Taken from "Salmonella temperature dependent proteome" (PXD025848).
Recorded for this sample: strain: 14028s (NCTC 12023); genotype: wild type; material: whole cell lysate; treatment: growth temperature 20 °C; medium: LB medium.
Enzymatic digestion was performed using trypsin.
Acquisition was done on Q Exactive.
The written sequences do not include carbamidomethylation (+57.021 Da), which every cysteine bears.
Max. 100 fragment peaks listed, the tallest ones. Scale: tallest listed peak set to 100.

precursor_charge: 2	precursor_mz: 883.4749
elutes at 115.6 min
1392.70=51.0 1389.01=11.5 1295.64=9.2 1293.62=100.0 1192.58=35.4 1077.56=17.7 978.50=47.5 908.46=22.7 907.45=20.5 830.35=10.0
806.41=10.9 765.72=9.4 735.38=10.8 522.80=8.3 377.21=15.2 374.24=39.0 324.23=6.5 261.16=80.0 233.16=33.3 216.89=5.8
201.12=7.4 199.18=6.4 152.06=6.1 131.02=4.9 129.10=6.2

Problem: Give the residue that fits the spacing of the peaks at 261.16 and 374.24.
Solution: The gap equals 113.08 and corresponds to leucine or isoleucine (L/I), which has a residue mass of 113.08.

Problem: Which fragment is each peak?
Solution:
377.21 → y3
735.38 → y6
806.41 → y7
907.45 → y8
978.50 → y9
1077.56 → y10
1192.58 → y11
1293.62 → y12
1392.70 → y13
261.16 → b2
374.24 → b3
129.10 → y1-18
233.16 → a2
201.12 → internal VT

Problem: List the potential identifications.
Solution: FLLVTDVATANMLTEK (prob. 0.99)

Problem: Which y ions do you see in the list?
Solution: y3, y6, y7, y8, y9, y10, y11, y12 and y13.